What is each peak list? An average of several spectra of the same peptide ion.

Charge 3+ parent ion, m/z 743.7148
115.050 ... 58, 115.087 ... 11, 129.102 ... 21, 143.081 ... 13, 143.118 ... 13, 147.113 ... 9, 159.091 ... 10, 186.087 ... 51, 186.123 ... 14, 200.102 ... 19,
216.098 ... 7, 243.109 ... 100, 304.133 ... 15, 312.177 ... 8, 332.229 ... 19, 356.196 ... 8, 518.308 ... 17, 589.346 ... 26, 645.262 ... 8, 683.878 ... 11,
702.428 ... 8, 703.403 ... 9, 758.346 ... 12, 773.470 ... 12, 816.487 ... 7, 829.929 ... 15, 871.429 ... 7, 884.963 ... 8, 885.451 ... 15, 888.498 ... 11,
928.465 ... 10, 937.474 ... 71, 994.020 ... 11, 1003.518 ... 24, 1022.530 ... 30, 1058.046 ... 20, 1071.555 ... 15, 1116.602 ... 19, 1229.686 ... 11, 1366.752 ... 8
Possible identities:
* (carb)-AAGLSQYEHLIDDAIAWGKK - confident, 99%
Mods: carbamylation on the N-terminus | Elemental formula: C100H153N27O31 | Share of listed intensity explained: 82% | Bond coverage: 16 of 19 | From protein: Transaldolase A (talA, P0A867) | Position in protein: 41-60
Peak labels:
115.050 b1
129.102 y1-18
147.113 y1
159.091 W immonium
186.087 b2
186.123 int. GK
216.098 int. SQ
243.109 b3
332.229 y3
356.196 b4
518.308 y4
589.346 y5
683.878 y12^2
702.428 y6
773.470 y7
829.929 y14^2
884.963 y15-18^2
885.451 y15-17^2
888.498 y8
928.465 y16-18^2
937.474 y16^2
994.020 y17^2
1003.518 y9
1022.530 y18^2
1058.046 y19^2
1116.602 y10
1229.686 y11
1366.752 y12

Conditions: The sample material stems from Escherichia coli. Fragmentation type: HCD.